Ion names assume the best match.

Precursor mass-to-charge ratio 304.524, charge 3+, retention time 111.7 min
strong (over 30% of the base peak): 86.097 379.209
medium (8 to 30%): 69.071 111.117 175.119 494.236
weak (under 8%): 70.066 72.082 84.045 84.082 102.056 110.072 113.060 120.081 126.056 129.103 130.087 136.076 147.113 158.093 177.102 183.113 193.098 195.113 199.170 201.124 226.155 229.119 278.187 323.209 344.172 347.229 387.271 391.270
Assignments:
147.113  y1
347.229  y3
226.155  b2
323.209  b3
129.103  y1-H2O
130.087  y1-NH3
70.066  immonium P
84.045  immonium E-H2O
84.082  immonium K-NH3
86.097  immonium L/I
102.056  immonium E
Possible peptides:
* KPPLESLK: 85%
* none of these: 15%
Modified residues: none
Elemental formula: C42H74N10O12
Cleavages seen: 4 of 7
Taxon: Helicobacter pylori
Precursor neutral mass: 910.550 Da
Residues whose order the peaks leave open: K1-P2, L4-E5, S6-L7

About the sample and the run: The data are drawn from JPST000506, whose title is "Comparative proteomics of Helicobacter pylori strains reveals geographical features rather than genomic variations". Conditions of this sample: organism: Helicobacter pylori. The digest was prepared with trypsin.